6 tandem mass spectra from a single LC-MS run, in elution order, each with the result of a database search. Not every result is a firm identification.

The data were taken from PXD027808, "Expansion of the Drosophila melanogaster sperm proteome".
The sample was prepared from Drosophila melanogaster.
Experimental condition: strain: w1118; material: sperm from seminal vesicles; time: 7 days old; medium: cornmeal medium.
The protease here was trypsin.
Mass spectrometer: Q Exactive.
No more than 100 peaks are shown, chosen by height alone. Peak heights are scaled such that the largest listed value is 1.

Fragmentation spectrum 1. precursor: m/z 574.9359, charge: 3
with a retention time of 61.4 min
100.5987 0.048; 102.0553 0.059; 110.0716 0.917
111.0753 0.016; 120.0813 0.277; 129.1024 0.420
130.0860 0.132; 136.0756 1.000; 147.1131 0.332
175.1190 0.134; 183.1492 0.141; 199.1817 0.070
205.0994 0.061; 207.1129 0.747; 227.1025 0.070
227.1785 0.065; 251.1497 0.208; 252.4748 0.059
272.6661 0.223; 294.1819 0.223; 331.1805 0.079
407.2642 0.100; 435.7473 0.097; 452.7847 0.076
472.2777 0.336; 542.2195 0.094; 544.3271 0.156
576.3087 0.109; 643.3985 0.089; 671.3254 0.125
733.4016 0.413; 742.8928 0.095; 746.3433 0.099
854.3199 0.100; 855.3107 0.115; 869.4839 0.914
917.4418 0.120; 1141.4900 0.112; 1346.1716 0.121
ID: AYM(ox)GHYDPEVHIFK, probability 0.99
Precursor mass error: -0.8 ppm | Precursor neutral mass: 1721.786 Da
Assigned peaks:
- Y immonium, 136.0756
- H immonium, 110.0716
- y7, 869.4839
- a2, 207.1129
- y1-18, 129.1024
- y1, 147.1131
- F immonium, 120.0813
- y4(2+), 272.6661
- y2, 294.1819
- internal HI, 251.1497
- y4, 544.3271
- y1-17, 130.0860
- y11(2+), 671.3254
- b7, 854.3199
- y3, 407.2642
- y5, 643.3985
- internal PE, 227.1025
- E immonium, 102.0553
- H immonium iso1, 111.0753

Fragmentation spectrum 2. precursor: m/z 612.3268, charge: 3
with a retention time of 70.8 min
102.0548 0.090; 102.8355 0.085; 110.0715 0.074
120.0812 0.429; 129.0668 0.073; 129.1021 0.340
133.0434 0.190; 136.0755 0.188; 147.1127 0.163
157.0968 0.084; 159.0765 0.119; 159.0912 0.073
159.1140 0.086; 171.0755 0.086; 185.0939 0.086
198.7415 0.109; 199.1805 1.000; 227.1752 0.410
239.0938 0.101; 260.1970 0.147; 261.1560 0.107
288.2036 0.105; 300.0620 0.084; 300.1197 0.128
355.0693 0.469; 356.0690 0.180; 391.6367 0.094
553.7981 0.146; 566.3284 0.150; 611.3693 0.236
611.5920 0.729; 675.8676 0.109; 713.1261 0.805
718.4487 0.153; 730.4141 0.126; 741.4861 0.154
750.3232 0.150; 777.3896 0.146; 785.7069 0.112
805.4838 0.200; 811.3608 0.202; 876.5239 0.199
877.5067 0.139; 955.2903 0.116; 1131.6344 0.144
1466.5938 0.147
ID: LLSTEC(cam)PSAASVM(ox)LVLK, probability 0.90
Precursor mass error: +0.3 ppm | Precursor neutral mass: 1833.959 Da
Assigned peaks:
- a2, 199.1805
- b2, 227.1752
- y1-18, 129.1021
- y7, 805.4838
- y8, 876.5239
- C(cam) immonium, 133.0434
- y1, 147.1127
- y7-64, 741.4861
- y6, 718.4487
- y11(2+), 566.3284
- y2, 260.1970
- y11, 1131.6344
- E immonium, 102.0548

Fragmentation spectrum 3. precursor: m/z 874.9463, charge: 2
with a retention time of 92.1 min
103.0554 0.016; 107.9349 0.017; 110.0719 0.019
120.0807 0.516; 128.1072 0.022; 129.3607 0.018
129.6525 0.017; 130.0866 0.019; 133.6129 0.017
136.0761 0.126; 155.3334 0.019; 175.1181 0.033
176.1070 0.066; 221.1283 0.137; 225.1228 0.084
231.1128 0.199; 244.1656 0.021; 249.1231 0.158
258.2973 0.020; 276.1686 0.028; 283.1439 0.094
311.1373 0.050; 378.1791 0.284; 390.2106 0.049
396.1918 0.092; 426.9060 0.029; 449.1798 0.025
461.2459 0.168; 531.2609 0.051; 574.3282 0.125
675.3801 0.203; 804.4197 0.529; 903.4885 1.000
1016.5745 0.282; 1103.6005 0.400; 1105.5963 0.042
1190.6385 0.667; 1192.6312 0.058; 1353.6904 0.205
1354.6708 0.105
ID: FTFYSSIVETLANTR, probability 0.99
Precursor mass error: -0.0 ppm | Precursor neutral mass: 1747.878 Da
Assigned peaks:
- y8, 903.4885
- y11, 1190.6385
- y7, 804.4197
- F immonium, 120.0807
- y10, 1103.6005
- b3-18, 378.1791
- y9, 1016.5745
- y12, 1353.6904
- y6, 675.3801
- b2-18, 231.1128
- y4, 461.2459
- b2, 249.1231
- a2, 221.1283
- Y immonium, 136.0761
- y5, 574.3282
- internal FY-28, 283.1439
- b3, 396.1918
- internal FY, 311.1373
- y3, 390.2106
- y1, 175.1181
- y2, 276.1686

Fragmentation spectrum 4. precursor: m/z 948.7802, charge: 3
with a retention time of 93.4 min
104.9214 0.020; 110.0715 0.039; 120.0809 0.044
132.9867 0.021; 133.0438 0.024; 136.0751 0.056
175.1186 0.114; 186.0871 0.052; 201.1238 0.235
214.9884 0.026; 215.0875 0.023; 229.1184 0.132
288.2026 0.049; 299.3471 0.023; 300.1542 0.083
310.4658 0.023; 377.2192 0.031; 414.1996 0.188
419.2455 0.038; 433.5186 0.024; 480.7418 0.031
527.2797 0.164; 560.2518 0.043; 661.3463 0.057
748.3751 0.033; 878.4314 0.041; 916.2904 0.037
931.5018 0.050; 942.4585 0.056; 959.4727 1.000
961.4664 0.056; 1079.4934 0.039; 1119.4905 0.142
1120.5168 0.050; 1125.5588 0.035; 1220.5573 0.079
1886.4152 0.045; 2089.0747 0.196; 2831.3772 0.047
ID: DIANIFTGVLYSNSETC(cam)PNSNQMIR, probability 0.99
Precursor mass error: -1.1 ppm | Precursor neutral mass: 2843.319 Da
Assigned peaks:
- y8, 959.4727
- a2, 201.1238
- b4, 414.1996
- b5, 527.2797
- y9, 1119.4905
- b2, 229.1184
- y1, 175.1186
- b3, 300.1542
- y10, 1220.5573
- y5, 661.3463
- y8-17, 942.4585
- Y immonium, 136.0751
- internal AN, 186.0871
- b9, 931.5018
- y2, 288.2026
- F immonium, 120.0809
- y9(2+), 560.2518
- y3, 419.2455
- y6, 748.3751
- C(cam) immonium, 133.0438

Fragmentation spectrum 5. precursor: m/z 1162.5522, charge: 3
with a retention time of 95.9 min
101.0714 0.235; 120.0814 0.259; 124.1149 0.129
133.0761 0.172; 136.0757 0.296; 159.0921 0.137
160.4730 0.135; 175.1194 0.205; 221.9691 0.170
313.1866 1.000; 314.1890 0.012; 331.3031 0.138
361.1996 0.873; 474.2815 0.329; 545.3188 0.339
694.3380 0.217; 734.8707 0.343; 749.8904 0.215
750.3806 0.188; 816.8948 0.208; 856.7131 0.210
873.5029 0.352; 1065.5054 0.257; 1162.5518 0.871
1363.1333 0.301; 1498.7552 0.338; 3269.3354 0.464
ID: ALQLQGC(cam)TEVFVDSM(ox)EYPEQAAEGSALAIWR, probability 0.60
Precursor neutral mass: 3484.635 Da
Assigned peaks:
- b3, 313.1866
- y2, 361.1996
- precursor(3+), 1162.5518
- y8, 873.5029
- y4, 545.3188
- y14, 1498.7552
- y3, 474.2815
- Y immonium, 136.0757
- F immonium, 120.0814
- Q immonium, 101.0714
- y14(2+), 749.8904
- y1, 175.1194
- W immonium, 159.0921
- b3 iso1, 314.1890

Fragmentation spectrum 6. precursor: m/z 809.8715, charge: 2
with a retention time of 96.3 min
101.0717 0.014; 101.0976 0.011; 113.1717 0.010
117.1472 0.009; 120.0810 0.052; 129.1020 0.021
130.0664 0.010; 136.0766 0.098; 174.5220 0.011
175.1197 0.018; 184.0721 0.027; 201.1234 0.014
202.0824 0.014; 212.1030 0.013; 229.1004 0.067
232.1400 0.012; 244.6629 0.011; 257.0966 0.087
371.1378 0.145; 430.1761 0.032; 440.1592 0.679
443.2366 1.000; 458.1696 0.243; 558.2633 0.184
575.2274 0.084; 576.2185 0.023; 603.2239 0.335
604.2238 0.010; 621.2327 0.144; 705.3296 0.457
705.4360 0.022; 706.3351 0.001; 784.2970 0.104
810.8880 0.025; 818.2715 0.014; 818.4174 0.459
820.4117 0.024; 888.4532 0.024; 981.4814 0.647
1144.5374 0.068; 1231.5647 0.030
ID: C(cam)LNSYYIFDPNGR, probability 0.99
Precursor mass error: +2.4 ppm | Precursor neutral mass: 1617.728 Da
Assigned peaks:
- y4, 443.2366
- y8, 981.4814
- y7, 818.4174
- y6, 705.3296
- b4-17, 458.1696
- y5, 558.2633
- b3-17, 371.1378
- b5-17, 621.2327
- b6-17, 784.2970
- Y immonium, 136.0766
- y9, 1144.5374
- F immonium, 120.0810
- y10, 1231.5647
- internal NS-18, 184.0721
- y1, 175.1197
- internal NS, 202.0824
- internal PN, 212.1030
- y2, 232.1400
- y6 iso1, 706.3351